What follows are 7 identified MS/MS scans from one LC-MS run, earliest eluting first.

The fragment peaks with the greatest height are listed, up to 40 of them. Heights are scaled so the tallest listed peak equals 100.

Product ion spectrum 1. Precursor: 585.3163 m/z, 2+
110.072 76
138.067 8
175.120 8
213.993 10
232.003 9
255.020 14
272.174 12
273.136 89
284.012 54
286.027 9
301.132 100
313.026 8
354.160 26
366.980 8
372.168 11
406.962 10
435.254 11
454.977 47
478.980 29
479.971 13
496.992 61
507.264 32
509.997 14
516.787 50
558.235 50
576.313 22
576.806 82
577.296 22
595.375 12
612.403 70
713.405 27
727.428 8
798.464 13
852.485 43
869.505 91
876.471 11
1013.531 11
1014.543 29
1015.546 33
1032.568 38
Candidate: HYAADAIRPR, near certain, 99%
Precursor neutral mass: 1168.618 Da
Residues the ladder does not order: A6-R8
Matched peaks: 301.132 -> b2, 869.505 -> y8, 273.136 -> a2, 576.806 -> parent-NH3++, 110.072 -> imm(H), 612.403 -> y5, 516.787 -> y9++, 558.235 -> b5, 1032.568 -> y9, 1015.546 -> y9-NH3, 354.160 -> b3-H2O, 576.313 -> parent-H2O++, 798.464 -> y7, 595.375 -> y5-NH3, 272.174 -> y2, 372.168 -> b3, 435.254 -> y8++, 727.428 -> y6, 175.120 -> y1

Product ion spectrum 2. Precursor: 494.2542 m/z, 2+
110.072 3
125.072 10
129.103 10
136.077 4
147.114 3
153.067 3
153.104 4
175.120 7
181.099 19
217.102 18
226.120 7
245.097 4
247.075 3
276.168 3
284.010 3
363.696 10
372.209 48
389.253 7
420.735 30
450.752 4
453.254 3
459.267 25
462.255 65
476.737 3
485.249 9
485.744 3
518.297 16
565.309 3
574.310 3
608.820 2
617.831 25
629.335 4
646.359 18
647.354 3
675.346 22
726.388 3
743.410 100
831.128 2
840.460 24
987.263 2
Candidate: M(ox)PPQELTR, near certain, 99%
Precursor neutral mass: 986.494 Da
Residues the ladder does not order: none
Matched peaks: 743.410 -> y6, 462.255 -> parent-CH4SO++, 372.209 -> y6++, 420.735 -> y7++, 840.460 -> y7, 181.099 -> b2-CH4SO, 217.102 -> a2, 646.359 -> y5, 518.297 -> y4, 363.696 -> y6-NH3++, 485.249 -> parent-H2O++, 175.120 -> y1, 389.253 -> y3, 226.120 -> internal PQ, 629.335 -> y5-NH3, 245.097 -> b2, 485.744 -> parent-NH3++, 276.168 -> y2, 726.388 -> y6-NH3

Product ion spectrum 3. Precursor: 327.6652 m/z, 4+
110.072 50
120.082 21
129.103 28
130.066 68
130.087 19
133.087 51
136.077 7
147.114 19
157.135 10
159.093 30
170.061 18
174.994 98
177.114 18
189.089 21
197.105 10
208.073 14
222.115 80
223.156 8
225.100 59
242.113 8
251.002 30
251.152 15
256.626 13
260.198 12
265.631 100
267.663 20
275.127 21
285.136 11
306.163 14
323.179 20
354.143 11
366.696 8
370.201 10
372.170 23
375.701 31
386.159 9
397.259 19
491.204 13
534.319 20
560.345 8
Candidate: SHFWSEHHLK, near certain, 99%
Precursor neutral mass: 1306.632 Da
Residues the ladder does not order: S1-H2, S5-E6
Matched peaks: 225.100 -> b2, 110.072 -> imm(H), 375.701 -> y6++, 159.093 -> imm(W), 129.103 -> y1-H2O, 372.170 -> b3, 120.082 -> imm(F), 267.663 -> y4++, 534.319 -> y4, 323.179 -> y5-H2O++, 147.114 -> y1, 397.259 -> y3, 130.087 -> y1-NH3, 491.204 -> internal SEHH, 260.198 -> y2, 354.143 -> internal SEH, 197.105 -> a2, 366.696 -> y6-H2O++

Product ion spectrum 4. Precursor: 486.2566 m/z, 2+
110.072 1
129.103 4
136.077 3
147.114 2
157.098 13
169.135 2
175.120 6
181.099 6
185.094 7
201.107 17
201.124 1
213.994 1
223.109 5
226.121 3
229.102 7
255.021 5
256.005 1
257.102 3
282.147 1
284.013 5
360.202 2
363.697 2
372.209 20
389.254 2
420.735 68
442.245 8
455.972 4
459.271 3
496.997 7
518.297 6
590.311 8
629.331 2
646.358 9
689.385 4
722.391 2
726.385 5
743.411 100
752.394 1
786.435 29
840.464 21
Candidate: MPPQELTR, near certain, 99%
Precursor neutral mass: 970.499 Da
Residues the ladder does not order: L6-T7
Matched peaks: 743.411 -> y6, 420.735 -> y7++, 840.464 -> y7, 372.209 -> y6++, 201.107 -> a2, 646.358 -> y5, 229.102 -> b2, 175.120 -> y1, 518.297 -> y4, 726.385 -> y6-NH3, 226.121 -> internal PQ, 389.254 -> y3, 629.331 -> y5-NH3, 363.697 -> y6-NH3++

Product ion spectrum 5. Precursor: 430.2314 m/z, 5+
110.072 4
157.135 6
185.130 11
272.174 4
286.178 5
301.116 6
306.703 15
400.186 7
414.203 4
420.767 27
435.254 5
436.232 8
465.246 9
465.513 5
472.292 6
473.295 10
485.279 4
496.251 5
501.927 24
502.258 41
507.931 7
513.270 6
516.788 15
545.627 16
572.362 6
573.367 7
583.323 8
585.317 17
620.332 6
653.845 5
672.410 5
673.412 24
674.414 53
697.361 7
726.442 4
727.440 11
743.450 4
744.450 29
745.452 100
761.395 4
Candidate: VGDQLIQSHHYAADAIRPR, near certain, 99%
Precursor neutral mass: 2146.121 Da
Residues the ladder does not order: V1-Q4, A12-D14, A15-R17, P18-R19
Matched peaks: 585.317 -> y10++, 545.627 -> y14+++, 306.703 -> y5++, 516.788 -> y9++, 465.246 -> y12+++, 583.323 -> y15+++, 436.232 -> y11+++, 507.931 -> y13+++, 400.186 -> b4, 697.361 -> y12++, 513.270 -> b5, 301.116 -> internal GDQ, 435.254 -> y8++, 653.845 -> y11++, 496.251 -> b5-NH3, 110.072 -> imm(H), 761.395 -> y13++, 414.203 -> internal GDQL, 272.174 -> y2, 485.279 -> a5

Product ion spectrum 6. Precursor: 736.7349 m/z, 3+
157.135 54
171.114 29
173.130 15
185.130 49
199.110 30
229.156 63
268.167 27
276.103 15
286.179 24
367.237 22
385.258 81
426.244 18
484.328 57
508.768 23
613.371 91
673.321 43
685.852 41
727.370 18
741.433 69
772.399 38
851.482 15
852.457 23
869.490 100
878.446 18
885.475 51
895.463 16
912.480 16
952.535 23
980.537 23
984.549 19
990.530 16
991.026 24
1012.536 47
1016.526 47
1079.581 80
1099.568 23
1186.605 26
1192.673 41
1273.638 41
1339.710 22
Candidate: LATVITHVDEIM(ox)QQEVRPL, near certain, 99%
Precursor neutral mass: 2207.183 Da
Residues the ladder does not order: L1-A2, V4-E10, P18-L19
Matched peaks: 869.490 -> y7, 613.371 -> y5, 385.258 -> y3, 1079.581 -> b10, 741.433 -> y6, 229.156 -> y2, 484.328 -> y4, 157.135 -> a2, 185.130 -> b2, 1016.526 -> y8, 1012.536 -> y17++, 1192.673 -> b11, 268.167 -> b3-H2O, 991.026 -> b17++ iso1, 286.179 -> b3, 508.768 -> y8++, 852.457 -> y7-NH3, 980.537 -> y17-CH4SO++, 367.237 -> b4-H2O, 1339.710 -> b12, 426.244 -> y7-H2O++, 990.530 -> b17++, 912.480 -> b16++, 851.482 -> y7-H2O, 276.103 -> internal M(ox)Q

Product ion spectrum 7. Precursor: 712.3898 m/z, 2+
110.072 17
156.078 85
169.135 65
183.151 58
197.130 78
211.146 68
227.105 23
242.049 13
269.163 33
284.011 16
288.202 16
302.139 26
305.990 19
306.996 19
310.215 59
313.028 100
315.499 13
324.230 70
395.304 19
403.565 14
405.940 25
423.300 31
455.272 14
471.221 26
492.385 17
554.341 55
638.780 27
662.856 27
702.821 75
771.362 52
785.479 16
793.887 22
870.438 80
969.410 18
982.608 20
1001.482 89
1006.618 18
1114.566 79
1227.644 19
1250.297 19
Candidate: VPIIMVNSVSDLH, near certain, 99%
Precursor neutral mass: 1422.765 Da
Residues the ladder does not order: N7-V9, S10-D11
Matched peaks: 1001.482 -> y9, 156.078 -> y1, 870.438 -> y8, 1114.566 -> y10, 197.130 -> b2, 324.230 -> internal PII, 211.146 -> internal PI, 169.135 -> a2, 310.215 -> b3, 183.151 -> internal PI-CO, 554.341 -> b5, 771.362 -> y7, 269.163 -> y2, 423.300 -> b4, 662.856 -> y12++, 302.139 -> internal VSD, 471.221 -> y4, 1227.644 -> y11, 395.304 -> a4, 110.072 -> imm(H), 455.272 -> internal PIIM

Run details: Derived from Homo sapiens. Acquired with HCD fragmentation.